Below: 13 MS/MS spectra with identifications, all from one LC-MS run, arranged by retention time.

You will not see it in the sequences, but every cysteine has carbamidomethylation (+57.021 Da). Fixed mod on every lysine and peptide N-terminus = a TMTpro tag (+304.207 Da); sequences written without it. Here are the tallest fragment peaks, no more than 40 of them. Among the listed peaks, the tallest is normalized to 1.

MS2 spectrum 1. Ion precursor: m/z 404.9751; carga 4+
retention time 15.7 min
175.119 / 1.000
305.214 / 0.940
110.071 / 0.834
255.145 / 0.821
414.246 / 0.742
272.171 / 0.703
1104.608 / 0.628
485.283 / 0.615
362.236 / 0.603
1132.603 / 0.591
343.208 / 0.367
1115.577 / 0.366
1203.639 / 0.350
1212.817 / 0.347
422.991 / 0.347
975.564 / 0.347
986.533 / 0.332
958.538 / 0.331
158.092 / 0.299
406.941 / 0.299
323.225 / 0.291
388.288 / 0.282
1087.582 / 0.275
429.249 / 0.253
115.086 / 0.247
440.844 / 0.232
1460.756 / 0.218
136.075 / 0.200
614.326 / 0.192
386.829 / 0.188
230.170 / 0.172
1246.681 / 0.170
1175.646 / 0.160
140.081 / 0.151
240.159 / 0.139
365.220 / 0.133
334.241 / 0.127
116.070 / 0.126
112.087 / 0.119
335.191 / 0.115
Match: RREQEEAAAPR (prob. 99%)
Theoretical neutral mass: 1615.8715 Da
Precursor mass error: -0.1 ppm
Share of listed intensity explained: 60%
Matched peaks: 175.12 [y1], 305.21 [intact tag], 255.15 [y2-NH3], 414.25 [y4], 272.17 [y2], 1104.61 [a6], 485.28 [y5], 1132.60 [b6], 343.21 [y3], 1115.58 [b6-NH3], 1203.64 [b7], 986.53 [b5-NH3], 158.09 [y1-NH3], 429.25 [b4-NH3++], 614.33 [y6], 1175.65 [a7], 365.22 [b3-NH3++], 112.09 [imm. R-NH3], 335.19 [b5+++]

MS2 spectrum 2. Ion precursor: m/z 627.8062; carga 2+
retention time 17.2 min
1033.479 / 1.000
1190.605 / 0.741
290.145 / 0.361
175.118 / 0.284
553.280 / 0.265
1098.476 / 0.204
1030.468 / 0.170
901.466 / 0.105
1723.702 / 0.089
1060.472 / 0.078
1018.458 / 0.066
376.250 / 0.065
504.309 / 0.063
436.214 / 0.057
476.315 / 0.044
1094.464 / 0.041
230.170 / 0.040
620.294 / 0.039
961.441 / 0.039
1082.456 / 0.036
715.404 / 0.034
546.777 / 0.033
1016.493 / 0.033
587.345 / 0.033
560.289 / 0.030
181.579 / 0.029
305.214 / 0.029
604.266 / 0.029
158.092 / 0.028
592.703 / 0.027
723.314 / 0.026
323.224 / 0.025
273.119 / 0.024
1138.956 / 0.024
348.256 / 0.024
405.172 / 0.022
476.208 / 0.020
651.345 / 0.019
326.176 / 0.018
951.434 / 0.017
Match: AQM[+15.9949]QADDR (prob. 99%)
Theoretical neutral mass: 1253.5995 Da
Precursor mass error: -1.3 ppm
Share of listed intensity explained: 28%
Matched peaks: 290.15 [y2], 175.12 [y1], 901.47 [b6-CH4SO], 376.25 [b1], 504.31 [b2], 476.32 [a2], 715.40 [b4-CH4SO], 1016.49 [b7-CH4SO], 587.35 [b3-CH4SO], 305.21 [intact tag], 604.27 [y5], 158.09 [y1-NH3], 273.12 [y2-NH3], 348.26 [a1], 405.17 [y3], 476.21 [y4], 651.35 [b3]

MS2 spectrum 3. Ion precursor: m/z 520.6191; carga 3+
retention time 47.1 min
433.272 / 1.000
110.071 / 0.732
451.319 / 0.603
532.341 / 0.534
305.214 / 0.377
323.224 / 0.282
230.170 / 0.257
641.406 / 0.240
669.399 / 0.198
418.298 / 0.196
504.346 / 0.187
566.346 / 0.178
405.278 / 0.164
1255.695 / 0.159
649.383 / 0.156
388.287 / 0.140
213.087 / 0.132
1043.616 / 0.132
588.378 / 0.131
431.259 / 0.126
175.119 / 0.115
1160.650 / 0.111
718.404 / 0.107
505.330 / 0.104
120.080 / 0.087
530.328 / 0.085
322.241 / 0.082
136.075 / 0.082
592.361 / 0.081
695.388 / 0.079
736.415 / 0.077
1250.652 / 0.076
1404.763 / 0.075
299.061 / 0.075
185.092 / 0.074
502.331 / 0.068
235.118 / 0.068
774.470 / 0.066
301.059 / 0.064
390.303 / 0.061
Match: LSSGSEEDK (prob. 99%)
Theoretical neutral mass: 1558.8336 Da
Precursor mass error: +1.2 ppm
Share of listed intensity explained: 27%
Matched peaks: 451.32 [y1], 305.21 [intact tag], 418.30 [b1], 566.35 [y2], 649.38 [b4], 718.40 [b5-H2O], 505.33 [b2], 592.36 [b3], 695.39 [y3], 736.42 [b5], 390.30 [a1]

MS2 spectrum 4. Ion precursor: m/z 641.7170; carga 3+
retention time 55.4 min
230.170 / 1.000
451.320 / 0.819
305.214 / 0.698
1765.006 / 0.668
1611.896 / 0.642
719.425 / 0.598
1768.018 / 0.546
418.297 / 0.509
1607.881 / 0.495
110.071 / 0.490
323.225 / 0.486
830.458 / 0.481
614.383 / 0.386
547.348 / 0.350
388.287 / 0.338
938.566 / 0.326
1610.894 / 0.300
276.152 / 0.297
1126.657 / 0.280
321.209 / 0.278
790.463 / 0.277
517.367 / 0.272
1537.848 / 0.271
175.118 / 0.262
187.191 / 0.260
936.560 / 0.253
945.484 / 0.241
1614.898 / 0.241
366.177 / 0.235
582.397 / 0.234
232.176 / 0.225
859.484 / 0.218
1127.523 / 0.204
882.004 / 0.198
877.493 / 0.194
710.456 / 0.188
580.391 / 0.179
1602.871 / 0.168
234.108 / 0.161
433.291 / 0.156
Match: KQLDSEYK (prob. 99%)
Theoretical neutral mass: 1922.1295 Da
Precursor mass error: -0.2 ppm
Share of listed intensity explained: 22%
Matched peaks: 451.32 [y1], 305.21 [intact tag], 830.46 [y4], 614.38 [y2], 547.35 [b4++], 945.48 [y5], 433.29 [b2++]

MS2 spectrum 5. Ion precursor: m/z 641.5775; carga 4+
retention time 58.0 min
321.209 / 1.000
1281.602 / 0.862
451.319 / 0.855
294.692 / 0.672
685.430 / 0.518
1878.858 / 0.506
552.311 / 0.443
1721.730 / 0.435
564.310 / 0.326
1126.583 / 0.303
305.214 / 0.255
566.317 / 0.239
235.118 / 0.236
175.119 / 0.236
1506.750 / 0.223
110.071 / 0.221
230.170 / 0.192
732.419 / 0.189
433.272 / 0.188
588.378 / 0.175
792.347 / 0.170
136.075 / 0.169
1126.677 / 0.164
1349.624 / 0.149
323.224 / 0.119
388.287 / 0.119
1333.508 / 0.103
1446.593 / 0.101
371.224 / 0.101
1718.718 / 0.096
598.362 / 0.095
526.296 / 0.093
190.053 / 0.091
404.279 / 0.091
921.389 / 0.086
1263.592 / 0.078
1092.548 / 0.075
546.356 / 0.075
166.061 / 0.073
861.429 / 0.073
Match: QLGELCTERDPCDPHK (prob. 90%)
Theoretical neutral mass: 2562.2816 Da
Precursor mass error: -0.3 ppm
Share of listed intensity explained: 38%
Matched peaks: 451.32 [y1], 294.69 [y2++], 685.43 [y3], 1878.86 [b13], 305.21 [intact tag], 1506.75 [b10], 110.07 [imm. H], 732.42 [b4], 433.27 [b1], 588.38 [y2], 546.36 [b2]

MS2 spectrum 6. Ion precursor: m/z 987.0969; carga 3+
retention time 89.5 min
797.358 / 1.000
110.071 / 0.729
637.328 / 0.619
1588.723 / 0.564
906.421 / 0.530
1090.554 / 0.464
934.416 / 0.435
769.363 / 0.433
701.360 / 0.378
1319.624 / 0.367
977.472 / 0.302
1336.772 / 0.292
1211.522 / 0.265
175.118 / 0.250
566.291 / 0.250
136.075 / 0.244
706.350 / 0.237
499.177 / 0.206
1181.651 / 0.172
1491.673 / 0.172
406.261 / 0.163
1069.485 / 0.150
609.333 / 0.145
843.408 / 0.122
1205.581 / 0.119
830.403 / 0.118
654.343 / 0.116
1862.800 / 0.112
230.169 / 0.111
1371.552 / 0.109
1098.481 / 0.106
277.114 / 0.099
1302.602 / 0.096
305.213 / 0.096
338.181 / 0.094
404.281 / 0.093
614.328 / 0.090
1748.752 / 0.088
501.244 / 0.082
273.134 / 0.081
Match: TCACHYNCPGDNDIFESLYYR (prob. 99%)
Theoretical neutral mass: 2958.2696 Da
Precursor mass error: -0.2 ppm
Share of listed intensity explained: 84%
Matched peaks: 797.36 [b4], 110.07 [imm. H], 637.33 [b3], 1588.72 [y13], 906.42 [a5], 1090.55 [y8], 934.42 [b5], 769.36 [a4], 701.36 [y5], 1319.62 [y10], 977.47 [y7], 1211.52 [b7], 175.12 [y1], 566.29 [b2], 136.08 [imm. Y], 499.18 [int(PGDND)], 1491.67 [y12], 406.26 [b1], 609.33 [a3], 1205.58 [y9], 830.40 [y6], 1862.80 [y15], 1371.55 [b8], 1302.60 [y10-NH3], 305.21 [intact tag], 338.18 [y2], 614.33 [y4], 1748.75 [y14], 501.24 [y3]

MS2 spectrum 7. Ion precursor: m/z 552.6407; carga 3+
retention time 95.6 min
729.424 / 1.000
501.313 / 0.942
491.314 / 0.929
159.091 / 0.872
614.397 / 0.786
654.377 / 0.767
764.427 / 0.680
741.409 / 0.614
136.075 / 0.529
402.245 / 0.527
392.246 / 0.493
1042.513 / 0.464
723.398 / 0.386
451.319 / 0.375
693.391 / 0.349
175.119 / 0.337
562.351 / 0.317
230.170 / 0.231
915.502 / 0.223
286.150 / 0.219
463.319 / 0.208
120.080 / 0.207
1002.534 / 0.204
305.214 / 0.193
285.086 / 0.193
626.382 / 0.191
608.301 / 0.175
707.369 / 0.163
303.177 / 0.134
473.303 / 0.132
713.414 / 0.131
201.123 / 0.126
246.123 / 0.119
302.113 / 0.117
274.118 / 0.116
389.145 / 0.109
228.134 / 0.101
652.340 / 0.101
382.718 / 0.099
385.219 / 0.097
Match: SVYSWDIVVQR (prob. 99%)
Theoretical neutral mass: 1654.9003 Da
Precursor mass error: -0.0 ppm
Share of listed intensity explained: 78%
Matched peaks: 729.42 [y6], 501.31 [y4], 491.31 [b2], 159.09 [imm. W], 614.40 [y5], 654.38 [b3], 741.41 [b4], 136.08 [imm. Y], 402.25 [y3], 392.25 [b1], 1042.51 [b6], 723.40 [b4-H2O], 175.12 [y1], 915.50 [y7], 286.15 [y2-NH3], 463.32 [a2], 1002.53 [y8], 305.21 [intact tag], 626.38 [a3], 303.18 [y2], 473.30 [b2-H2O], 713.41 [a4], 246.12 [int(SW-CO)], 302.11 [int(WD)], 274.12 [int(SW)], 389.15 [int(SWD)], 228.13 [int(VQ)], 385.22 [y3-NH3]

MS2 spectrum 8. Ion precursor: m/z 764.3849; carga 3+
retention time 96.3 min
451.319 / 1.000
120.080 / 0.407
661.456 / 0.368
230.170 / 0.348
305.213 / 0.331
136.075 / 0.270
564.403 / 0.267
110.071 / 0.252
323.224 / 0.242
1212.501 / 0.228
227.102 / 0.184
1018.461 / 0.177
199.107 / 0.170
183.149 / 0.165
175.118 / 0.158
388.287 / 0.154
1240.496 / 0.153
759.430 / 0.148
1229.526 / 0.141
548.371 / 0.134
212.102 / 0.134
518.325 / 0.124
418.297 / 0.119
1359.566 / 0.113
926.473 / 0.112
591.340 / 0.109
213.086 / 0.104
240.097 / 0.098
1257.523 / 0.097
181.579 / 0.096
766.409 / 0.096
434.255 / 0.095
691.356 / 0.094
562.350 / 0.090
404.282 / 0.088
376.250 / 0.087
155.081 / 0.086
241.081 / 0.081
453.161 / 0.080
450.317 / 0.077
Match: EEQEESVYNLYISEVR (prob. 90%)
Theoretical neutral mass: 2290.1290 Da
Precursor mass error: +1.7 ppm
Share of listed intensity explained: 17%
Matched peaks: 305.21 [intact tag], 136.08 [imm. Y], 1018.46 [b6-H2O], 175.12 [y1], 766.41 [y6], 434.26 [b1], 691.36 [b3]

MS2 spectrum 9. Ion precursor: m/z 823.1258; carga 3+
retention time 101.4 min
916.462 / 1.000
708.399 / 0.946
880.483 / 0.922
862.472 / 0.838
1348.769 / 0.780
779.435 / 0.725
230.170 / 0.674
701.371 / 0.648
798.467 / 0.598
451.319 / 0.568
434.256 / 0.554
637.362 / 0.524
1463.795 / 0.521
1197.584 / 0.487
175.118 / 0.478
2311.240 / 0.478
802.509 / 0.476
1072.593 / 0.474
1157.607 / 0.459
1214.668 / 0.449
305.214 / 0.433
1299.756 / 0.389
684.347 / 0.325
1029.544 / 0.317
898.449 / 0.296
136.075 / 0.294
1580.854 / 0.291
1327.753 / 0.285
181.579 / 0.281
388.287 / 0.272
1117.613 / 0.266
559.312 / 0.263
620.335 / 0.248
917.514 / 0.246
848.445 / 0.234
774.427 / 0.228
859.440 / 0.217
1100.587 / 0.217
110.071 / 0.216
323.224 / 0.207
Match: EWLDDKGQILNIQMR (prob. 90%)
Theoretical neutral mass: 2466.3550 Da
Precursor mass error: +0.2 ppm
Share of listed intensity explained: 16%
Matched peaks: 434.26 [b1], 175.12 [y1], 1072.59 [y9], 305.21 [intact tag], 1580.85 [b8], 620.34 [b2], 848.45 [b4], 774.43 [y6]

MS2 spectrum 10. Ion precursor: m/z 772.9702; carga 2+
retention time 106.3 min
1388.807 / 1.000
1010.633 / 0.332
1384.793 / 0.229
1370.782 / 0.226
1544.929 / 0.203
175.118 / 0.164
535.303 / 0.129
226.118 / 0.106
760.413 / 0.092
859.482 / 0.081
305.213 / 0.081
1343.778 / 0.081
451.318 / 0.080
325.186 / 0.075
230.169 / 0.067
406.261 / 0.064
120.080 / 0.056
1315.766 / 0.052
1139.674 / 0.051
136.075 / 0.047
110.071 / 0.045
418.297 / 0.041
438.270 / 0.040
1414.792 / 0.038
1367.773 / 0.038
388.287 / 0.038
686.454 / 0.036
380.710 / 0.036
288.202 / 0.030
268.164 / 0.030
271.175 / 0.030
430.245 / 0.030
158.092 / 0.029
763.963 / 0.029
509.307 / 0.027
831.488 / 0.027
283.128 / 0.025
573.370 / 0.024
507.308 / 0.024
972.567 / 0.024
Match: TEPQVLATLLR (prob. 99%)
Theoretical neutral mass: 1543.9258 Da
Precursor mass error: +0.0 ppm
Share of listed intensity explained: 41%
Matched peaks: 1010.63 [y9], 1544.93 [precursor], 175.12 [y1], 535.30 [b2], 760.41 [b4], 859.48 [b5], 305.21 [intact tag], 325.19 [int(PQV)], 406.26 [b1], 1139.67 [y10], 438.27 [int(PQVL)], 686.45 [y6], 288.20 [y2], 271.18 [y2-NH3], 158.09 [y1-NH3], 763.96 [precursor-H2O++], 509.31 [int(PQVLA)], 831.49 [a5], 573.37 [y5], 507.31 [a2], 972.57 [b6]

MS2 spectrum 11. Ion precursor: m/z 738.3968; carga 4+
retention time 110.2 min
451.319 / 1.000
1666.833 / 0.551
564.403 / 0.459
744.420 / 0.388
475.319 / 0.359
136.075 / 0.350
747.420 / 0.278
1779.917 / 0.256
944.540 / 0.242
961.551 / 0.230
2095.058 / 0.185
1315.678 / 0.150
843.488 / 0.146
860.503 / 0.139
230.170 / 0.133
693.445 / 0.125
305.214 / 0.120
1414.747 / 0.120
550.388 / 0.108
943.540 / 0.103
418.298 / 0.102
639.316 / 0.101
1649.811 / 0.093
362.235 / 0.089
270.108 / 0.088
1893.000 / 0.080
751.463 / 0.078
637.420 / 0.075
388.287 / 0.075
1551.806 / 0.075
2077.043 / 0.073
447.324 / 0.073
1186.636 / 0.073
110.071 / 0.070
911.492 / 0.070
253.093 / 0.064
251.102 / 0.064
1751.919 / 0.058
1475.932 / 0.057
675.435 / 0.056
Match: GLPGDVTNQEVHDLLSDYELK (prob. 99%)
Theoretical neutral mass: 2949.5581 Da
Precursor mass error: +0.0 ppm
Share of listed intensity explained: 77%
Matched peaks: 451.32 [y1], 1666.83 [b13], 564.40 [y2], 744.42 [b5], 475.32 [b2], 136.08 [imm. Y], 1779.92 [b14], 944.54 [b7], 2095.06 [b17], 1315.68 [b10], 843.49 [b6], 693.45 [y3], 305.21 [intact tag], 1414.75 [b11], 1649.81 [b13-NH3], 362.24 [b1], 270.11 [int(PGD)], 1893.00 [b15], 1551.81 [b12], 2077.04 [b17-H2O], 447.32 [a2], 1186.64 [b9], 110.07 [imm. H], 253.09 [int(HD)], 1751.92 [a14], 675.44 [y3-H2O]
Probable second peptide in the scan: IVDDLTINLCNSVK (3+), giving 550.39 [y2], 637.42 [y3], 747.42 [b4], 751.46 [y4], 860.50 [b5], 911.49 [y5], 961.55 [b6]

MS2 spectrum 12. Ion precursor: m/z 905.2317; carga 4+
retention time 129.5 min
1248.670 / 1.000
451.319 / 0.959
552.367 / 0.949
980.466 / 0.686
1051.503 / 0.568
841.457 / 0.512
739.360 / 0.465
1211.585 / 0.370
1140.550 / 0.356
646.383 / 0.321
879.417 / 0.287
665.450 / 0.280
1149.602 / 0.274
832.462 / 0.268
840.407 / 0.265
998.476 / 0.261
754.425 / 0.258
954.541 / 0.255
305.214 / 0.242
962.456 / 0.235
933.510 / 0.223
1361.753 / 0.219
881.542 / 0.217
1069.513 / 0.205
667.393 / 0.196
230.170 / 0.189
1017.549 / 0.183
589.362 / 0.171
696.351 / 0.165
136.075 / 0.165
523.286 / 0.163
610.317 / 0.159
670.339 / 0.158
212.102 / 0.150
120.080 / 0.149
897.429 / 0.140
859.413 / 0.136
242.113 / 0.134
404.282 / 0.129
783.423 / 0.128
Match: SMSETGTAAAPGVSSELLSVAAQTLLSSDTK (prob. 99%)
Theoretical neutral mass: 3616.9003 Da
Precursor mass error: -0.7 ppm
Share of listed intensity explained: 60%
Matched peaks: 451.32 [y1], 552.37 [y2], 980.47 [b7-H2O], 1051.50 [b8-H2O], 841.46 [y5], 739.36 [b4], 1211.59 [b10], 1140.55 [b9], 879.42 [b6-H2O], 840.41 [b5], 998.48 [b7], 754.43 [y4], 954.54 [y6], 305.21 [intact tag], 1069.51 [b8], 667.39 [y3], 523.29 [b2], 610.32 [b3], 897.43 [b6]
Probable second peptide in the scan: VNQWTTNVLEQTLSQLTK (3+), giving 646.38 [b3], 665.45 [y3], 832.46 [b4], 933.51 [b5]

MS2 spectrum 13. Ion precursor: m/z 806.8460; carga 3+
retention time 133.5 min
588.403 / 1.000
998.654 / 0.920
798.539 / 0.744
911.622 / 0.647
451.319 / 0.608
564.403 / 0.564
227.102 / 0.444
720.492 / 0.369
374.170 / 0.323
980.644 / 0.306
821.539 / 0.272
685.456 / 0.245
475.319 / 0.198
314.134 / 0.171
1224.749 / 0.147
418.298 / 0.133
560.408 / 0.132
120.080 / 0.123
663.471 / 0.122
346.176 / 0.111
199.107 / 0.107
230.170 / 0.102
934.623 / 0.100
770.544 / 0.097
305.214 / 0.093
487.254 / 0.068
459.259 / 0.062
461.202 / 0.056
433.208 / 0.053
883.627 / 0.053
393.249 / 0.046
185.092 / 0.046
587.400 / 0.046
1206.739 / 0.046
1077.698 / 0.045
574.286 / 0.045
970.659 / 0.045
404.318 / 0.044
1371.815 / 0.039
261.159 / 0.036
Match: LGLPLLSPEFLLTGVLK (prob. 99%)
Theoretical neutral mass: 2417.5159 Da
Precursor mass error: +0.1 ppm
Share of listed intensity explained: 94%
Matched peaks: 588.40 [b3], 998.65 [b7], 798.54 [b5], 911.62 [b6], 451.32 [y1], 564.40 [y2], 227.10 [int(PE)], 720.49 [y4], 374.17 [int(PEF)], 980.64 [b7-H2O], 821.54 [y5], 685.46 [b4], 475.32 [b2], 314.13 [int(SPE)], 1224.75 [b9], 418.30 [b1], 560.41 [a3], 120.08 [imm. F], 663.47 [y3], 199.11 [int(PE-CO)], 934.62 [y6], 770.54 [a5], 305.21 [intact tag], 487.25 [int(PEFL)], 461.20 [int(SPEF)], 883.63 [a6], 185.09 [int(SP)], 1206.74 [b9-H2O], 1077.70 [b8-H2O], 970.66 [a7], 1371.82 [b10], 261.16 [int(FL)]

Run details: Organism: Mus musculus. Conditions of this sample: material: chondrocytes; extract: total protein (unenriched); fraction: 10. Proteolysis: trypsin. Run on Orbitrap Fusion Lumos.